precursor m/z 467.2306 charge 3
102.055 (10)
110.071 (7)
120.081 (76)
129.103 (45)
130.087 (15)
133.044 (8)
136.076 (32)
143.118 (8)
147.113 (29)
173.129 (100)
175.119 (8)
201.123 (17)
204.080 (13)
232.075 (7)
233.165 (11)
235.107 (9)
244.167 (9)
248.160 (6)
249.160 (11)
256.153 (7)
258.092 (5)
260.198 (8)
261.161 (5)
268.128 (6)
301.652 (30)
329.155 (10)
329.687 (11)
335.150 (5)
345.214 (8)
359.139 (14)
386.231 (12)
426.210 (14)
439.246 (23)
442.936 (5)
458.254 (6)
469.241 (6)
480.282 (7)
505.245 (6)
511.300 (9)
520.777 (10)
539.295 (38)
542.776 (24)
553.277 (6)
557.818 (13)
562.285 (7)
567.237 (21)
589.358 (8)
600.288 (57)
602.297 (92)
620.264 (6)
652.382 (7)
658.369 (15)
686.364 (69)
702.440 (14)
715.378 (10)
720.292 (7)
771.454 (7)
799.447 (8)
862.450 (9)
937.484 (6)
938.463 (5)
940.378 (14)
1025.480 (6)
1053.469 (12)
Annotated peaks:
- 147.113: y1
- 260.198: y2
- 480.282: y4
- 469.241: y8^2
- 542.776: y9^2
- 600.288: y10^2
- 201.123: b2
- 129.103: y1-H2O
- 130.087: y1-NH3
- 862.450: y7-H2O
- 173.129: a2
- 329.155: RN[Deamidated]G internal
- 102.055: immonium E
- 120.081: immonium F
- 136.076: immonium Y
Likeliest peptide: SLDFGERN[Deamidated]GYLK
Confidence: fairly high, 85%
Modified residues: deamidation on N8; Calculated monoisotopic mass: 1398.6779 Da; Explained intensity: 41%; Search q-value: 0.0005; Precursor neutral mass: 1398.670 Da

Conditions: Recorded for this sample: material: tempeh; extract: SDS lysate, S-Trap tryptic peptides. Digestion protease: trypsin. Acquisition: HCD on Orbitrap Exploris 480.